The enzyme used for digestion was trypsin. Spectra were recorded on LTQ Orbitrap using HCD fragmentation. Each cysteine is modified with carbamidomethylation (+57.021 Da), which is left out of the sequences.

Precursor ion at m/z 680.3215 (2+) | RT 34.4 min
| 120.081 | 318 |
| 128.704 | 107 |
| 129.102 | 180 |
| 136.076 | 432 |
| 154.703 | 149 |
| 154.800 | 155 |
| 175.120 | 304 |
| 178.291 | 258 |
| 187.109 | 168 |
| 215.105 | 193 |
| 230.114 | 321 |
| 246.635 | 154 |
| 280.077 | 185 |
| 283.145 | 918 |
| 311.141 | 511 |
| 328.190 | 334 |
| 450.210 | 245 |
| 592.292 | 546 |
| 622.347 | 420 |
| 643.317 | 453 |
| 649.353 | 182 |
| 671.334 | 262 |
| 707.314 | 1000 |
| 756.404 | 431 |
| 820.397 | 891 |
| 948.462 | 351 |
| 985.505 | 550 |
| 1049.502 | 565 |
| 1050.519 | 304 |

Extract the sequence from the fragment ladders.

The precursor ion at m/z 680.3215 carries charge 2+, so its neutral mass is 1358.628 Da.

y-ion ladder, read starting at the C-terminus, from H2O plus a proton (19.018):
y1 175.120: +156.102 = R
y3 450.210: +275.090 = a gap consistent with M(+15.99) + Q
y5 592.292: +142.082 = a mass that would fit A + A
y6 707.314: +115.022 = D
y7 820.397: +113.083 = L/I
y8 948.462: +128.065 = Q
y9 1049.502: +101.040 = T
From the end of the y ladder to the whole peptide (MH+): 310.13 = a gap consistent with F + Y

Result: <gap 310.13>TQLD<gap 142.082><gap 275.090>R, incomplete where a mass is shown. Mass does not tell L from I, so L stands for either.

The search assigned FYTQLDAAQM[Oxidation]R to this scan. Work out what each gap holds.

310.13 Da is FY, whose residues add up to 310.132.
142.082 Da is AA, whose residues add up to 142.074.
275.090 Da is QM[Oxidation], whose residues add up to 275.094.
Peptide mass: 1358.629 Da (calculated).

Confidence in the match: near certain, 99%
Assignments:
707.314  y6
283.145  a2
820.397  y7
1049.502  y9
985.505  y9-CH4SO
592.292  y5
311.141  b2
643.317  y6-CH4SO
136.076  imm. Y
756.404  y7-CH4SO
948.462  y8
230.114  internal-TQ
120.081  imm. F
175.120  y1
450.210  y3